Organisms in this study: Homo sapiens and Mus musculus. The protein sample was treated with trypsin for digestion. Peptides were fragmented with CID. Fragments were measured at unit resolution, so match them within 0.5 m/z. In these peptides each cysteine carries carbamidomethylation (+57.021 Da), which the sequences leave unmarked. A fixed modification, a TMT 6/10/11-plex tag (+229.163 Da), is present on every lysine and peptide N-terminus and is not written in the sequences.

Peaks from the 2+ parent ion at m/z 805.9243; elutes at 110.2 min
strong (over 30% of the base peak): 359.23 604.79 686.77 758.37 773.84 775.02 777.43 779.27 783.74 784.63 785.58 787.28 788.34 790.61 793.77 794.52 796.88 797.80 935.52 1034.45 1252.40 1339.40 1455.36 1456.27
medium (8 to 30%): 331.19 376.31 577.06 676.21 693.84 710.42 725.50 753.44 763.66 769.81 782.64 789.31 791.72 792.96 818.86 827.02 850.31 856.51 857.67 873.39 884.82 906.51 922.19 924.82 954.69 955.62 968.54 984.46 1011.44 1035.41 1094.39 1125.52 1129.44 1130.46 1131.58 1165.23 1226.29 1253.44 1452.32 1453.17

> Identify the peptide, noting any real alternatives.
ESMVTFSNTLPR [0.99]

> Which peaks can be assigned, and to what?
331.19,a1
359.23,b1
577.06,b3
676.21,b4
777.43,b5
796.88,precursor-H2O^2
906.51,b6-H2O
935.52,y8
1011.44,b7
1034.45,y9
1035.41,y9 iso1
1125.52,b8
1252.40,y11
1253.44,y11 iso1
1339.40,b10

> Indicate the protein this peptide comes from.
Phospholipid phosphatase-related protein type 4 (Plppr4, Q7TME0, Mus musculus), residues 409 to 420.

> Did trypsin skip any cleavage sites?
Count: 0.

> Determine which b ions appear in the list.
b1, b3, b4, b5, b7, b8 and b10.

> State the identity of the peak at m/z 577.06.
Ion b3 is the peak at m/z 577.06: the first 3 residues (ESM), charge 1+.